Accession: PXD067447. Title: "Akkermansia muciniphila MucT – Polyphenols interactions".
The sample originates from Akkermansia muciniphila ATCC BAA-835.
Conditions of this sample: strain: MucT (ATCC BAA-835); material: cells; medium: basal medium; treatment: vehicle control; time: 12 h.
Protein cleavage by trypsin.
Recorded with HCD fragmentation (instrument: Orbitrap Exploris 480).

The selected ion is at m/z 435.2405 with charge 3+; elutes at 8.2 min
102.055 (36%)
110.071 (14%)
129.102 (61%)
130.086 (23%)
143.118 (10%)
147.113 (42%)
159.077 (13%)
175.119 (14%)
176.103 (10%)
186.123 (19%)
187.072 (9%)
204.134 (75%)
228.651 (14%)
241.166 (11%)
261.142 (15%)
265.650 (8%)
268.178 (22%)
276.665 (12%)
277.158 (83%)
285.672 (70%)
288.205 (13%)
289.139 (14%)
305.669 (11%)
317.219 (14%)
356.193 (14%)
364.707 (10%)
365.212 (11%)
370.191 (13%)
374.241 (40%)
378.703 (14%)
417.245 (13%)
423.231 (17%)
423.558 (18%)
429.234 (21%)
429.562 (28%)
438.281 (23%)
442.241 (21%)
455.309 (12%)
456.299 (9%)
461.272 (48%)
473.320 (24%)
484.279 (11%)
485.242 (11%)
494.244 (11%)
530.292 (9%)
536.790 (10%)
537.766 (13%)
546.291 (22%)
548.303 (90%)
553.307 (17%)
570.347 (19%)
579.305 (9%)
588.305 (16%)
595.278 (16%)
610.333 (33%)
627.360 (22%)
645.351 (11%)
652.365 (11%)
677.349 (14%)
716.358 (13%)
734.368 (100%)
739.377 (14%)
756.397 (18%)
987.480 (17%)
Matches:
1. KRLGN[+0.9840]GESSGLGK (prob. 0.80)
Fragment annotation:
147.113	y1
204.134	y2
317.219	y3
374.241	y4
461.272	y5
548.303	y6
677.349	y7
734.368	y8
588.305	y12²⁺
455.309	b4
285.672	b5²⁺
627.360	b6
756.397	b7
378.703	b7²⁺
987.480	b10
494.244	b10²⁺
579.305	b12²⁺
129.102	y1-H2O
130.086	y1-NH3
186.123	y2-H2O
530.292	y6-H2O
265.650	y6-H2O²⁺
716.358	y8-H2O
268.178	b2-NH3
438.281	b4-NH3
553.307	b5-NH3
276.665	b5-H2O²⁺
277.158	b5-NH3²⁺
610.333	b6-NH3
305.669	b6-NH3²⁺
739.377	b7-NH3
370.191	b7-NH3²⁺
485.242	b10-H2O²⁺
429.234	precursor-H2O³⁺
429.562	precursor-NH3³⁺
159.077	int GE-CO
187.072	int GE
442.241	int RLGN[+0.9840]
102.055	Imm-E